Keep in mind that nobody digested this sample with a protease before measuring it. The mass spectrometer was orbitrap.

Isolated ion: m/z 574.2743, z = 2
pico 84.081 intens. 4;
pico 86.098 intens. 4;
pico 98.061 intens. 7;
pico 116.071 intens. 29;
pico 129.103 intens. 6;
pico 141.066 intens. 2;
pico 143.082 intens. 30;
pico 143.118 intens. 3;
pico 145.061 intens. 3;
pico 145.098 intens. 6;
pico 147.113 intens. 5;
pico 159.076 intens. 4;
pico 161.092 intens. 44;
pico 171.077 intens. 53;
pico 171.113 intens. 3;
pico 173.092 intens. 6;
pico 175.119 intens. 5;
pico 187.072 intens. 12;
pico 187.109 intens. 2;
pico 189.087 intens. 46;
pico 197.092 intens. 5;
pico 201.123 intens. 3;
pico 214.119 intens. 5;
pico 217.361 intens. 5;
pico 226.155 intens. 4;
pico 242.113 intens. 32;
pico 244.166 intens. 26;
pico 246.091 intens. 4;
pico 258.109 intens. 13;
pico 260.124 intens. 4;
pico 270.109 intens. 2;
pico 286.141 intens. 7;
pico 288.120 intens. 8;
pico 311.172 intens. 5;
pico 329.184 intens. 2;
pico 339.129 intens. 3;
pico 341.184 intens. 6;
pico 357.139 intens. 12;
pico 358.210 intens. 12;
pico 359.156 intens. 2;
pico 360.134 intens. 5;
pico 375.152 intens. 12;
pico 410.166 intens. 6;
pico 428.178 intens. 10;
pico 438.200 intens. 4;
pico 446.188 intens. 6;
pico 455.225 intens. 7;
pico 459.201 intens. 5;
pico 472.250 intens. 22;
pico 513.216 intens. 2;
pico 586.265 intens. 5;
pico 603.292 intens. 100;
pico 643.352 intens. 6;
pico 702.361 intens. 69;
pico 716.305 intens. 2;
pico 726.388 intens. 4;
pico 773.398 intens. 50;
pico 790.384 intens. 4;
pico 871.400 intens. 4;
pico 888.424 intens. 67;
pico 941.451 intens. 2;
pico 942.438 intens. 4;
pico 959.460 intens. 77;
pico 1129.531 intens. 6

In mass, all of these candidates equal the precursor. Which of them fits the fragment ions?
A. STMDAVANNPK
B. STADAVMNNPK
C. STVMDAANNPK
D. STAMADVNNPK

The peptide is STADAVMNNPK (B). Tally of matched b and y ions: 6 for A, 13 for B, 6 for C and 8 for D.

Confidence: high, 99%
Matched peaks: y1 +K 147.113 | y2 +P 244.166 | y3 +N 358.210 | y4 +N 472.250 | y5 +M 603.292 | y6 +V 702.361 | y7 +A 773.398 | y8 +D 888.424 | y9 +A 959.460 | b2 +ST 189.087 | b3 +A 260.124 | b4 +D 375.152 | b5 +A 446.188 | y1-H2O 129.103 | y2-H2O 226.155 | y3-NH3 341.184 | y4-NH3 455.225 | y5-NH3 586.265 | y8-NH3 871.400 | y9-H2O 941.451 | y9-NH3 942.438 | b2-H2O 171.077 | b3-H2O 242.113 | b4-H2O 357.139 | b5-H2O 428.178 | a2 161.092 | int. AV-CO 143.118 | int. TA-CO 145.098 | int. AD-CO 159.076 | int. AV 171.113 | int. TA 173.092 | int. AD 187.072 | int. MN 246.091 | int. ADA 258.109 | int. TAD-H2O 270.109 | int. DAV 286.141 | int. TAD 288.120 | int. TADA 359.156 | int. MNN 360.134 | int. VMNN 459.201 | Imm-K-NH3 84.081